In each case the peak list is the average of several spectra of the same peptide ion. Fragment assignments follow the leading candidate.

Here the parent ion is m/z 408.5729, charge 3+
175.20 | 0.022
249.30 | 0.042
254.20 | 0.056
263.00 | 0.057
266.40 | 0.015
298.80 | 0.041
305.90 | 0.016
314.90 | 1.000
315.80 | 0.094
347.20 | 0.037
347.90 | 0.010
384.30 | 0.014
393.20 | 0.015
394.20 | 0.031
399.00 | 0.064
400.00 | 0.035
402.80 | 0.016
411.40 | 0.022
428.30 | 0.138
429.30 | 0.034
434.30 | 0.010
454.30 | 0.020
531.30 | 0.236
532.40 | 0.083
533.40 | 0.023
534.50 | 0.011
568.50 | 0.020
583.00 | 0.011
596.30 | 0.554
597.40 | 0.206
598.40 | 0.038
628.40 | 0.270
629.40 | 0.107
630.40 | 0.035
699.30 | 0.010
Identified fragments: [(175.20, "y1 +R"), (531.30, "y4 +PMK"), (628.40, "y5 +P"), (314.90, "y5(2+)"), (399.00, "y7(2+) +PA"), (428.30, "b4"), (596.30, "b6 +PA"), (298.80, "b6(2+)"), (347.20, "b7(2+) +P"), (254.20, "b5-H2O(2+)"), (429.30, "b4 13C"), (532.40, "y4 13C"), (597.40, "b6 13C"), (629.40, "y5 13C")]
Sequence: RAVTPAPPMKR (99%)
Share of listed intensity explained: 84%

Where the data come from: organism=Rattus norvegicus. For these spectra the fragmentation method was CID. Low-resolution MS/MS; allow 0.5 m/z on fragment masses.